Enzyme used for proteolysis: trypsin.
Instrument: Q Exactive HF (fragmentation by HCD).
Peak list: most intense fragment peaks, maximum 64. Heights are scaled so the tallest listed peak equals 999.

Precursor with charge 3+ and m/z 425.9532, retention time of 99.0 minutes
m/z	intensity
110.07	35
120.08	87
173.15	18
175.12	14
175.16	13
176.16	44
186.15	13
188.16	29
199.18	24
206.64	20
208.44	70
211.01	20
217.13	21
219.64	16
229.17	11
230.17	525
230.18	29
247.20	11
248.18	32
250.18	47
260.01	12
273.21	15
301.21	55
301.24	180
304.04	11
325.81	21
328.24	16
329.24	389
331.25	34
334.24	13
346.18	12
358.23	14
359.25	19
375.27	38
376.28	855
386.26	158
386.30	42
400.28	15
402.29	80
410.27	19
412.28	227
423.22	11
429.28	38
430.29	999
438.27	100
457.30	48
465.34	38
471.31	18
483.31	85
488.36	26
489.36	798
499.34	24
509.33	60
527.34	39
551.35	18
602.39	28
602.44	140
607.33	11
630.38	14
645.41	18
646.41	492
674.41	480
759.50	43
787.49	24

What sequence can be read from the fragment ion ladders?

For the precursor at m/z 425.9532 in charge state 3+, the neutral mass is 1274.838 Da.

y series from the C-terminal end, starting value H2O + H+ (19.018):
y1 376.28: +357.26 = K(+229.16)
y2 489.36: +113.08 = L/I
y3 602.44: +113.08 = L/I
Last y -> MH+ (whole peptide): 673.41 = an unassigned stretch

b ions, from the N-terminus, starting at a proton (1.007):
b1 329.24: +328.23 = V with the terminal +229.16
b2 430.29: +101.05 = T
b3 527.34: +97.05 = P
b4 674.41: +147.07 = F
b5 787.49: +113.08 = L/I
From the last b ion to the whole peptide (MH+ - H2O): 470.34 = maybe K(+229.16) + L/I; order not shown

Peptide: [TMT6plex]-VTPFILK[TMT6plex] | calculated mass: 1274.837 Da. The masses do not tell L from I, so that choice is not read from the ladders.

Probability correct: 0.99
Ion assignments: 376.28 [y1], 489.36 [y2], 602.44 [y3], 329.24 [b1], 430.29 [b2], 527.34 [b3], 674.41 [b4], 787.49 [b5], 359.25 [y1-NH3], 412.28 [b2-H2O], 509.33 [b3-H2O], 301.24 [a1], 402.29 [a2], 499.34 [a3], 646.41 [a4], 759.50 [a5], 346.18 [int TPF], 120.08 [F immonium], 230.17 [cleaved tag]